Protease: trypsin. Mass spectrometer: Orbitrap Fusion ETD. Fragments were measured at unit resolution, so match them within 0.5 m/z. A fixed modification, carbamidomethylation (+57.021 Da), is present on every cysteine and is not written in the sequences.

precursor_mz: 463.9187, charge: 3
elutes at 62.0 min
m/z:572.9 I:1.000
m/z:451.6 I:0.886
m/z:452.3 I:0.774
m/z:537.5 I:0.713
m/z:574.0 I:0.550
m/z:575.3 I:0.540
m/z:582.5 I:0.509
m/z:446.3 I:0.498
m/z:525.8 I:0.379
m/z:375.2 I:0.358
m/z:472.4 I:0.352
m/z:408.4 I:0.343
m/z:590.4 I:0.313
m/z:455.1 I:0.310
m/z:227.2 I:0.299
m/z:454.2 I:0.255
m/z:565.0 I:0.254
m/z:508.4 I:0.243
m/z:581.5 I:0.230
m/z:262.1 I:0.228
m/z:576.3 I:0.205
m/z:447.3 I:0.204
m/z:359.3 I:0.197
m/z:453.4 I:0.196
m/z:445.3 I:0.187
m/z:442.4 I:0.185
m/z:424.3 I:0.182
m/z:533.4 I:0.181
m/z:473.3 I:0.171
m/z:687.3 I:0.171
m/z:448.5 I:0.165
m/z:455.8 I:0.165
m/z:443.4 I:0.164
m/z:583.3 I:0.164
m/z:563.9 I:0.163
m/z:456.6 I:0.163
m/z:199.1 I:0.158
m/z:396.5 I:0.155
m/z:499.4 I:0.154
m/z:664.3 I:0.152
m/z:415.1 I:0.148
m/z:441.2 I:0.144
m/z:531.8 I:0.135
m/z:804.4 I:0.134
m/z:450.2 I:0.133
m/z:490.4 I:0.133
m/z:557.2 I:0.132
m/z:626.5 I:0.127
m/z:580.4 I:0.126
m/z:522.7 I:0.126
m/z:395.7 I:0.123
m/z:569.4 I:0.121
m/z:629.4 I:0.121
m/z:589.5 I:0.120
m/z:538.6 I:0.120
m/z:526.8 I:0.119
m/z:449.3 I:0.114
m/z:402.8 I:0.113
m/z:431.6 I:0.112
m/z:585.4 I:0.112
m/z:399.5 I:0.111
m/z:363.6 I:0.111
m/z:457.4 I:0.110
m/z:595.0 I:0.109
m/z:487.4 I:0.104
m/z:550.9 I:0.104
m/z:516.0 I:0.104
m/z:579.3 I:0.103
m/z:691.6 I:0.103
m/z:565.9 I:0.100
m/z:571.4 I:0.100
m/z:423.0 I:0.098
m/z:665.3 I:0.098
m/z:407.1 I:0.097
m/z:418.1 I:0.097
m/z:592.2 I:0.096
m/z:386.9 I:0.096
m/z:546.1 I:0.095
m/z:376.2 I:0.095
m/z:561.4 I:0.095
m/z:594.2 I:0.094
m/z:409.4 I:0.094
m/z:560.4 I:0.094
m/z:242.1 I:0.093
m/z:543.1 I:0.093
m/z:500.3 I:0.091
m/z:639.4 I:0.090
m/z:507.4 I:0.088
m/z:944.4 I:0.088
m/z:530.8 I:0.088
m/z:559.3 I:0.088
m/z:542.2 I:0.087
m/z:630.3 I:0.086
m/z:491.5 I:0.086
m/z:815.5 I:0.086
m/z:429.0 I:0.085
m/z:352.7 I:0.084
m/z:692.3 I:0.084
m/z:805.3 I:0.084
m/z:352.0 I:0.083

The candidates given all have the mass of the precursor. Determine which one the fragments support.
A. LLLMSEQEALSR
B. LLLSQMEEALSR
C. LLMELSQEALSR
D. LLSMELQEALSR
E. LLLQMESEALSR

Candidate D.

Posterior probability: 99%
Matched peaks: b2 (227.2), y2 (262.1), y3 (375.2), y3 13C (376.2), b7^2 (408.4), b4 (445.3), y4 (446.3), y4 13C (447.3), b9^2 (508.4), b10^2 (565.0), y5 (575.3), y5 13C (576.3), y10^2 (582.5), b6 (687.3), b8 (944.4)